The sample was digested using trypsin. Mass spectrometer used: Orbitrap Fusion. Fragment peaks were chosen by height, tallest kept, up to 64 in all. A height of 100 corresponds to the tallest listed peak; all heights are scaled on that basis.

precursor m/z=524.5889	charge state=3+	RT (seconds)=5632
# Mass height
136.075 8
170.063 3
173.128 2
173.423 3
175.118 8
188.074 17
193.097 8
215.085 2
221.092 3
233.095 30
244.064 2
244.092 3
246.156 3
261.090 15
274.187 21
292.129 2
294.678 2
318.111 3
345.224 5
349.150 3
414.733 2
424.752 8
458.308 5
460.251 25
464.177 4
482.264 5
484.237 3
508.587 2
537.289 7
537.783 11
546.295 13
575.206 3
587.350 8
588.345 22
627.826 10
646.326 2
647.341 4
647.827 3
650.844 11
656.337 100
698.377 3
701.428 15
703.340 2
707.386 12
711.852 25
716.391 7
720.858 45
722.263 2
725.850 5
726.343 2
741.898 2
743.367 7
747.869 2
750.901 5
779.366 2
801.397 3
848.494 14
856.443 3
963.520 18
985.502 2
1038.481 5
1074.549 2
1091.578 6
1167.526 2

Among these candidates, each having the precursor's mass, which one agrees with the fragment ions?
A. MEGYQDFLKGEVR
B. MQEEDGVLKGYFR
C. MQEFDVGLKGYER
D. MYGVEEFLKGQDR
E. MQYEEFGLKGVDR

(A)
Per candidate, the matched b and y ions number 17 for A, 2 for B, 2 for C, 3 for D and 2 for E.

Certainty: 0.99
Ions assigned: y1 at 175.12 | y2 at 274.19 | y4 at 460.25 | y5 at 588.35 | y5++ at 294.68 | y6 at 701.43 | y7 at 848.49 | y7++ at 424.75 | y8 at 963.52 | y8++ at 482.26 | y9 at 1091.58 | y9++ at 546.30 | y10++ at 627.83 | y11++ at 656.34 | y12++ at 720.86 | b2 at 261.09 | b3 at 318.11 | y9-NH3 at 1074.55 | y9-H2O++ at 537.29 | y9-NH3++ at 537.78 | y11-NH3++ at 647.83 | y12-H2O++ at 711.85 | a2 at 233.10 | internal GY-CO at 193.10 | internal GY at 221.09 | internal QD at 244.09 | internal YQ at 292.13 | internal GYQ at 349.15 | internal GYQD at 464.18 | imm(Y) at 136.08